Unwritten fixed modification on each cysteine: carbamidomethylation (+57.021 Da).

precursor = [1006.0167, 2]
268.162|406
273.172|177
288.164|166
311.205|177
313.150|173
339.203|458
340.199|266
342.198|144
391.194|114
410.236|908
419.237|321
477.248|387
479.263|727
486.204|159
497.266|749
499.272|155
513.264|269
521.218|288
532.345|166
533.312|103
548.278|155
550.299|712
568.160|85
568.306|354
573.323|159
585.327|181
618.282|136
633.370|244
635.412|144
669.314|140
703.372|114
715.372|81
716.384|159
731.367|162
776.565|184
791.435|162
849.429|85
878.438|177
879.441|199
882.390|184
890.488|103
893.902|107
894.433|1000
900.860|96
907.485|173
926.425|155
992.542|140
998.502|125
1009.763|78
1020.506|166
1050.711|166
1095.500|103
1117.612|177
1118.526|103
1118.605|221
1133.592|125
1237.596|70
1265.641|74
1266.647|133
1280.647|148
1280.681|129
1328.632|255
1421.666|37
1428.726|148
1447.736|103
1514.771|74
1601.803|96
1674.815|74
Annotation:
mz,ion
268.162,b3
311.205,a4
339.203,b4
391.194,QYV internal
550.299,y10-H2O++
703.372,a7
731.367,b7
791.435,y7
890.488,y8
894.433,b8
1117.612,y10
1280.681,y11
Candidate peptides:
#1 GIPATYQYVQVTVSELSR, high
Mods: none
Chemical formula: C90H143N23O29
Calculated mass: 2010.0422 Da
Cleavages seen: 6 of 17
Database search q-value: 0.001
Protein: Uncharacterized protein LOC113081184 isoform X2 (LOC113081184, A0A6P6NIX3)
Order not shown by the fragments: G1-P3, T5-Q7, V9-Q10, T12-R18

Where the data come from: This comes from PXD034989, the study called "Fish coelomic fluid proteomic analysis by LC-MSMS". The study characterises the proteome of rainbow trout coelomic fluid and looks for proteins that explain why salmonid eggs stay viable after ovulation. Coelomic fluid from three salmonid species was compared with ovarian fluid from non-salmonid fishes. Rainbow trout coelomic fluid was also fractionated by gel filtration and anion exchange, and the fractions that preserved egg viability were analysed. Digestion was done with trypsin. Instrument: timsTOF Pro.